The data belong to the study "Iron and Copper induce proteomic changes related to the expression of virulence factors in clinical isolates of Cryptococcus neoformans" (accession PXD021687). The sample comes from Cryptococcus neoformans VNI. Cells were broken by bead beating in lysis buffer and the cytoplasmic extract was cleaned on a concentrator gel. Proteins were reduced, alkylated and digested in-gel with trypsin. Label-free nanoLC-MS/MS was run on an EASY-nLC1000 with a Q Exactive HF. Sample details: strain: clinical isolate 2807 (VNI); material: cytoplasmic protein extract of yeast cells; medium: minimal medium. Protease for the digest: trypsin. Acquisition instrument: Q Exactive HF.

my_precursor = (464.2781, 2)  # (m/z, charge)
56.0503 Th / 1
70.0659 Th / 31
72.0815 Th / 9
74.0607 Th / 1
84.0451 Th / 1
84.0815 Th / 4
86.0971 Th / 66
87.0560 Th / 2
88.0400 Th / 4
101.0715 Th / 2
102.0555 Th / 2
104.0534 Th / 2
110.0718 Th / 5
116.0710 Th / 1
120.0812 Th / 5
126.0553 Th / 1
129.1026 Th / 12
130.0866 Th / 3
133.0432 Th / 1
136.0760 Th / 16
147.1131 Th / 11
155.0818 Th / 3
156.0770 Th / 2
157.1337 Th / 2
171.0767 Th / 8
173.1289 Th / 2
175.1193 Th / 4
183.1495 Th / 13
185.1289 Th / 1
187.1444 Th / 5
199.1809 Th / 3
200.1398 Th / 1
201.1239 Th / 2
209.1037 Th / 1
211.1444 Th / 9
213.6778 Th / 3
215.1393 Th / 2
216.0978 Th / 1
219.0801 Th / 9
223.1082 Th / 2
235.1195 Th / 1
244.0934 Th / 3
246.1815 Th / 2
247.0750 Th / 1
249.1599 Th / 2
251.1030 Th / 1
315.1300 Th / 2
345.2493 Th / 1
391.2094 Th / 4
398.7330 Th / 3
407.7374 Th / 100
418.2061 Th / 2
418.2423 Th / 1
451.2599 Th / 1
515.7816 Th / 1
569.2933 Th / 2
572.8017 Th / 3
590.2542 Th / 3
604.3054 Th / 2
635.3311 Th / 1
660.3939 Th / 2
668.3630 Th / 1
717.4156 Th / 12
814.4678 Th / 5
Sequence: LPGSVEVVK (99%)
Elemental formula: C42H74N10O13
Monoisotopic mass: 926.5437 Da
Error: -2.2 ppm
Matched intensity: 70%
Cleavages seen: 6 of 8
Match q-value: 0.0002
Organism: Cryptococcus neoformans
Measured neutral mass: 926.542 Da
Fragment assignments: imm(P) at 70.0659, imm(V) at 72.0815, imm(E-H2O) at 84.0451, imm(K-NH3) at 84.0815, imm(L/I) at 86.0971, imm(E) at 102.0555, y1-H2O at 129.1026, y1-NH3 at 130.0866, y1 at 147.1131, PG internal at 155.0818, a2 at 183.1495, b2 at 211.1444, y2 at 246.1815, y3 at 345.2493, y8-H2O++ at 398.7330, y8++ at 407.7374, PGSVEV internal at 569.2933, y6 at 660.3939, y7 at 717.4156, y8 at 814.4678